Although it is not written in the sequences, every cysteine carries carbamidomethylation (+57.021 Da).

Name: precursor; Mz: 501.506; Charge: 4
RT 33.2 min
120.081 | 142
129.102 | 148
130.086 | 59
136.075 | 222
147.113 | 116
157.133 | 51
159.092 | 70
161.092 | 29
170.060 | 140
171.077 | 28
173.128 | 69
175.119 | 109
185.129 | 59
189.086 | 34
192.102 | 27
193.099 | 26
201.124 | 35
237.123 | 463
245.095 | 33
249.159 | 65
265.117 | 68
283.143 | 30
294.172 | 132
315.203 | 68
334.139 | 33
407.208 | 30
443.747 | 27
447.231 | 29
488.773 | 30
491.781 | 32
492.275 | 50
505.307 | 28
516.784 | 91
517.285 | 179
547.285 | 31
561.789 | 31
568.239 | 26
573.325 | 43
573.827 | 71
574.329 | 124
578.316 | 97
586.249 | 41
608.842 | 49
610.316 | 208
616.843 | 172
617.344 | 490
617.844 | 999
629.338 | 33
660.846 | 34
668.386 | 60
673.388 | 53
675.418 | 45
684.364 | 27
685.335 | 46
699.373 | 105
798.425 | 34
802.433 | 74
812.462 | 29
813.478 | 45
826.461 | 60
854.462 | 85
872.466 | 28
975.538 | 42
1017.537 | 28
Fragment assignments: 147.11 is y1 +K, 505.31 is y4 +TTR, 675.42 is y6 +AV, 812.46 is y7 +H, 975.54 is y8 +Y, 561.79 is y9++ +M(ox), 610.32 is y10++ +P, 407.21 is y10+++, 660.85 is y11++ +T, 547.29 is y14+++ +TAF, 129.10 is y1-H2O, 130.09 is y1-NH3, 578.32 is y10-CH4SO++, 447.23 is b4-H2O, 249.16 is a2, 120.08 is immonium F, 136.08 is immonium Y
Top hit: IYSTAFTPM(ox)YHAVTTRK, very high
PTMs: oxidation on M9 | Elemental formula: C91H139N23O26S | Matched intensity: 23% | Backbone bonds with an ion: 9 of 16 | Organism: Mus musculus

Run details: Species listed for the study: Homo sapiens and Mus musculus. Sample details: strain: C57BL/6; material: cerebellum; genotype: Sacs knockout; extract: whole tissue lysate (8 M urea); method: Orbitrap Exploris 480. For digestion, trypsin was used. Ions fragmented via HCD.